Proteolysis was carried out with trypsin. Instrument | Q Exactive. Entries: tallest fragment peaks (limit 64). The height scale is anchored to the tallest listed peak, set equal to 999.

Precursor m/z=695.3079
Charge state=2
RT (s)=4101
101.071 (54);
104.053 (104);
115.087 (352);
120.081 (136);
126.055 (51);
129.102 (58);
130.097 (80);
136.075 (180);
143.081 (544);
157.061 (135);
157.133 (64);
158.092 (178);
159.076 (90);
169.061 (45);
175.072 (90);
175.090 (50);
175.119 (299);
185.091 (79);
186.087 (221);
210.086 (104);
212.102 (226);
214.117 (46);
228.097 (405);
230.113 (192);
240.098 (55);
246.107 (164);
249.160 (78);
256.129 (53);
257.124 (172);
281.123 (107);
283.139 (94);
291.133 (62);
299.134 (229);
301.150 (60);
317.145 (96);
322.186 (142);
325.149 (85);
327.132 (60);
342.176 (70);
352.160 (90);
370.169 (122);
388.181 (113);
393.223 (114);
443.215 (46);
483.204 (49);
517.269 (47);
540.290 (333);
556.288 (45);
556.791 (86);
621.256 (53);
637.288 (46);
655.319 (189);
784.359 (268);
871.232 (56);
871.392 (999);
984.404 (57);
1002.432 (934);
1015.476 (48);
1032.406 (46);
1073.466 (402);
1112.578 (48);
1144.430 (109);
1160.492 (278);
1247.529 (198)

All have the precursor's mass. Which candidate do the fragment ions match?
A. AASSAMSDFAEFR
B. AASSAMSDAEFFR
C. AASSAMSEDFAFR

Option C: AASSAMSEDFAFR.

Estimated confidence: almost certain, 99%
Explained peaks:
* 175.119 = y1 +R
* 322.186 = y2 +F
* 393.223 = y3 +A
* 540.290 = y4 +F
* 655.319 = y5 +D
* 784.359 = y6 +E
* 871.392 = y7 +S
* 1002.432 = y8 +M
* 1073.466 = y9 +A
* 1160.492 = y10 +S
* 1247.529 = y11 +S
* 143.081 = b2 +AA
* 230.113 = b3 +S
* 317.145 = b4 +S
* 388.181 = b5 +A
* 158.092 = y1-NH3
* 212.102 = b3-H2O
* 299.134 = b4-H2O
* 370.169 = b5-H2O
* 115.087 = a2
* 157.061 = internal SS-H2O
* 159.076 = internal AS
* 175.072 = internal SS
* 228.097 = internal ASS-H2O
* 246.107 = internal ASS
* 104.053 = imm(M)
* 120.081 = imm(F)